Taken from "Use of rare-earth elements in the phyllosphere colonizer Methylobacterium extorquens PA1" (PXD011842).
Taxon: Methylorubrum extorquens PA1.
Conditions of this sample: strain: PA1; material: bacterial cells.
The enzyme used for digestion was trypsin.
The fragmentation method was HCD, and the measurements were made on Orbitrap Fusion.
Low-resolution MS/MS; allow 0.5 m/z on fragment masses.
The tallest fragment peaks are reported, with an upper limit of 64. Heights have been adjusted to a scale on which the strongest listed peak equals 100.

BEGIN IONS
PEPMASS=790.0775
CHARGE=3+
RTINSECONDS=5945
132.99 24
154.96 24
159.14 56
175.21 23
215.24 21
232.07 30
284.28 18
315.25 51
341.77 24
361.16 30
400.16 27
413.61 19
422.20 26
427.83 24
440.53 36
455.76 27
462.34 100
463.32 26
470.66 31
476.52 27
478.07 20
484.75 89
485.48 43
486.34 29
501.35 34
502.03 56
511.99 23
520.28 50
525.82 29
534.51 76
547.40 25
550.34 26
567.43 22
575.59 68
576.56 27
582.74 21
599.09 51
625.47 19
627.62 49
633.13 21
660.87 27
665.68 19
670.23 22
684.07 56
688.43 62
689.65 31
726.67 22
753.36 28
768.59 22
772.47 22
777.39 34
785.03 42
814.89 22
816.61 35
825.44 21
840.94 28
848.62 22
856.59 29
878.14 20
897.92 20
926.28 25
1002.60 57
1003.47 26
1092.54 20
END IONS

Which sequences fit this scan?
AC(+57.02)RLPGAQNVEGLWQLLTEGR
Estimated confidence: confident

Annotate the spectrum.
imm(W)	159.14
y1	175.21
b2 or y2	232.07
y3	361.16
b8++	427.83
y4	462.34
y4 13C	463.32
b9++	484.75
b4	501.35
y8++	502.03
b10++	534.51
y5	575.59
y5 13C	576.56
b11++	599.09
b12++	627.62
b13++	684.07
y6	688.43
y7	816.61
b15++	840.94
b16++	897.92
y8	1002.60
y8 13C	1003.47

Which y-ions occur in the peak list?
y1, y3, y4, y5, y6, y7 and y8.

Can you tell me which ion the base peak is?
Assignment for m/z 462.34: y4, i.e. the last 4 residues (TEGR), charge 1+.